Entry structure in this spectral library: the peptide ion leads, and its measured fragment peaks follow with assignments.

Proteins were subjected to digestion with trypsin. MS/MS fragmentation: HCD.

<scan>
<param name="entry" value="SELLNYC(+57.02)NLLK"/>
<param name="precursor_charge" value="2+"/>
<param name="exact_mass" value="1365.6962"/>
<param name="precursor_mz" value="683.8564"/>
<mass_to_charge>147.113 158.092 159.092 171.077 185.164 189.087 191.118 192.627 199.109 199.181 209.104 212.118 217.082 217.108 221.084 227.176 228.135 239.097 260.196 284.155 303.215 312.155 322.188 330.167 331.176 341.017 341.220 355.071 359.029 373.286 388.167 399.187 429.092 438.145 447.263 448.265 449.270 465.210 487.327 489.248 502.244 551.236 584.277 605.282 612.277 647.361 655.324 664.324 665.279 666.319 739.405 810.423 907.442 924.460 936.399 1037.547 1047.563 1048.541 1049.559 1078.530 1107.505 1147.562 1150.638 1151.657</mass_to_charge>
<rel>22 6 8 6 8 43 10 4 4 20 10 11 100 5 8 8 9 4 12 6 6 5 4 39 12 16 4 15 22 5 9 5 17 5 8 13 15 5 8 5 4 5 6 4 5 22 9 4 7 7 5 30 5 61 4 37 4 5 5 5 5 5 14 5</rel>
<label>"y1" "" "" "" "" "a2" "" "" "" "LL-CO internal" "" "" "b2" "" "" "LL internal" "LN internal" "" "y2" "" "" "b3-H2O" "" "b3" "" "" "LLN internal" "" "" "y3" "C(+57.02)NL internal" "" "" "NYC(+57.02) internal" "" "" "" "" "y4" "" "" "" "" "" "" "y5" "" "" "" "" "" "y6" "y7-NH3" "y7" "" "y8" "" "" "" "" "b9" "" "y9" ""</label>
</scan>
Confidence: 0.99

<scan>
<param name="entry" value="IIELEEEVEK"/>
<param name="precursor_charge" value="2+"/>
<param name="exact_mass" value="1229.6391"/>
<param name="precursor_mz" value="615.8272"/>
<mass_to_charge>129.103 130.086 133.043 136.076 144.013 147.113 175.119 181.061 199.181 215.140 218.151 226.082 227.176 236.103 243.092 244.093 248.160 259.093 264.099 271.086 272.069 274.188 311.084 342.143 346.124 355.109 373.120 393.160 411.169 432.165 449.193 457.156 474.184 475.172 492.194 502.177 503.163 520.187 577.309 595.234 598.227 606.752 607.277 612.257 612.378 619.263 630.263 705.396 711.324 725.326 726.322 762.361 770.286 858.401 859.393 868.462 873.391 875.440 941.431 959.440 986.465 1004.478 1070.473 1117.565</mass_to_charge>
<rel>25 12 33 34 5 19 17 8 46 6 7 6 15 7 9 11 5 6 11 8 5 22 8 6 5 11 11 5 10 7 45 5 11 9 5 10 5 7 6 6 7 7 6 100 6 5 5 8 65 10 14 8 7 40 13 5 9 9 8 11 13 31 38 7</rel>
<label>"y1-H2O" "y1-NH3" "" "" "" "y1" "" "" "a2" "" "" "" "b2" "" "" "" "" "" "" "" "" "" "" "" "" "" "" "" "" "" "" "" "" "" "" "" "" "" "" "" "" "" "" "" "" "" "" "" "" "" "" "y6" "" "" "" "" "" "y7" "" "" "y8-H2O" "y8" "" "y9"</label>
</scan>
Confidence: 0.99